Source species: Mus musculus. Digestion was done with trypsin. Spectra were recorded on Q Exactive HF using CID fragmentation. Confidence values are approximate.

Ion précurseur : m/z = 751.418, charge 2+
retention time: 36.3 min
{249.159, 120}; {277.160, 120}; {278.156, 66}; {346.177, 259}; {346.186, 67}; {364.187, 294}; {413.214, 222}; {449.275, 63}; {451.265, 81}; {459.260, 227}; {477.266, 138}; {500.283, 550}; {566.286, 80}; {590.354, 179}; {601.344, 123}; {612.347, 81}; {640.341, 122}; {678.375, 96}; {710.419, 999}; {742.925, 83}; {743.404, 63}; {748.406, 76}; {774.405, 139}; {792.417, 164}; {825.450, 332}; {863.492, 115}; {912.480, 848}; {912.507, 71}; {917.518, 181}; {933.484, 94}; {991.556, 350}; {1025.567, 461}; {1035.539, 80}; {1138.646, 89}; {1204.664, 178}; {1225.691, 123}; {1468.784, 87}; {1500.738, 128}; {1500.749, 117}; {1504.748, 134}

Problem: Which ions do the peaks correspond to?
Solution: 500.283 = y4, 710.419 = y6, 825.450 = y7, 912.480 = y8, 1025.567 = y9, 1138.646 = y10, 1225.691 = y11, 277.160 = b2, 364.187 = b3, 477.266 = b4, 590.354 = b5, 792.417 = b7, 346.177 = b3-H2O, 459.260 = b4-H2O, 774.405 = b7-H2O, 249.159 = a2, 449.275 = a4

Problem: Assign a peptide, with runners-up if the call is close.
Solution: LYSLLSDPIPEVR
Probability correct: 99%
Alternatives: nothing close

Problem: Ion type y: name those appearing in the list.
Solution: y4, y6, y7, y8, y9, y10 and y11.

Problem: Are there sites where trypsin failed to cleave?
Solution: The peptide contains none.

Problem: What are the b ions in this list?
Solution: b2, b3, b4, b5 and b7.